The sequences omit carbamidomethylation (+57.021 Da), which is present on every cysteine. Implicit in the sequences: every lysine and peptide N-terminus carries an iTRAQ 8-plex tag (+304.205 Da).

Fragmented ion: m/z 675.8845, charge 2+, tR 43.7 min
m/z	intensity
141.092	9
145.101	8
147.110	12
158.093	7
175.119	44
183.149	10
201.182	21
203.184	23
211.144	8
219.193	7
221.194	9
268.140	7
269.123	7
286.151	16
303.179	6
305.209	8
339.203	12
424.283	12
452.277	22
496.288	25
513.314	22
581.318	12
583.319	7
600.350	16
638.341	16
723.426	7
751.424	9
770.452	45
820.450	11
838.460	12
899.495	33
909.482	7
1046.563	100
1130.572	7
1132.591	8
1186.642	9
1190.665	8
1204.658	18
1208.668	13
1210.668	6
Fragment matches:
175.119  y1 +R
303.179  y2 +Q
513.314  y4 +PL
600.350  y5 +S
770.452  y7 +GL
899.495  y8 +E
452.277  b1 +F
581.318  b2 +E
638.341  b3 +G
751.424  b4 +L
838.460  b5 +S
158.093  y1-NH3
286.151  y2-NH3
496.288  y4-NH3
583.319  y5-NH3
820.450  b5-H2O
424.283  a1
183.149  int PL-CO
211.144  int PL
339.203  int PLQ
Plausible peptides: {"FEGLSPLQR": "99%"}
Monoisotopic mass: 1349.7610 Da | Precursor error: -4.9 ppm | Intensity explained: 54% | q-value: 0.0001

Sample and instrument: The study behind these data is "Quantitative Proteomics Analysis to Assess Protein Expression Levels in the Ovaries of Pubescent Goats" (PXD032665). Taxon: Capra hircus. Experimental condition: strain: Anhui white goat; material: ovary; itraq mix: prepubertal and pubertal ovaries. Digestion of the proteins employed trypsin. The data come from Q Exactive HF.